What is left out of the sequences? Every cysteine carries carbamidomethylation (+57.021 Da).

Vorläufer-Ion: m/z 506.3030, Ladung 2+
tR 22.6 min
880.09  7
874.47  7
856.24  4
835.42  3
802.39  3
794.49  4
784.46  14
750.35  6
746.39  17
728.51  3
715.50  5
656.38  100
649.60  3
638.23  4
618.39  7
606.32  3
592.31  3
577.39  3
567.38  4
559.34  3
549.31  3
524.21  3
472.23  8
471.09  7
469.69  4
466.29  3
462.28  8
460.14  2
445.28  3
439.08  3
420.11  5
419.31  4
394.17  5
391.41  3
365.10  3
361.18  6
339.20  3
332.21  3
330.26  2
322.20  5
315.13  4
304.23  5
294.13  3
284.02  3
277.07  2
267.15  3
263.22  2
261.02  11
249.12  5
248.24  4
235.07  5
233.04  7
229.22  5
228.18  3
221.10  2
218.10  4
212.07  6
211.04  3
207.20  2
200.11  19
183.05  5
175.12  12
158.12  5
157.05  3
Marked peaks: [(200.11, "a2 or y2-H2O"), (211.04, "b2-NH3"), (218.10, "y2"), (228.18, "b2"), (339.20, "b3-NH3"), (445.28, "y4"), (549.31, "b5-H2O"), (559.34, "y5"), (567.38, "b5"), (656.38, "y6"), (784.46, "y7"), (794.49, "b7")]
Best hit: NLKPNVQAK
P(correct): 0.99
Modifications: none; Mass error: +4.1 ppm; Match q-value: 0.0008; Observed mass: 1010.591 Da; Stretches of unproven order: N1-L2, V6-Q7, A8-K9

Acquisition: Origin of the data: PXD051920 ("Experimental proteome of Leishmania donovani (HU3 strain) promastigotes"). Sample organism: Leishmania donovani. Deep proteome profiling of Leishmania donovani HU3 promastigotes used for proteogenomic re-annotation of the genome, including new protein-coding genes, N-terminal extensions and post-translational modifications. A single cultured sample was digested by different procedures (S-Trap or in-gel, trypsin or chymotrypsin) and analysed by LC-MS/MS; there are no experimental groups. Conditions of this sample: strain: HU3; material: promastigote cells; time: mid-logarithmic growth phase; medium: RPMI with 10% fetal bovine serum and hemin. Enzyme used for proteolysis: trypsin. For these measurements the instrument was LTQ Orbitrap Velos. The fragment scans are low resolution (about ±0.5 m/z).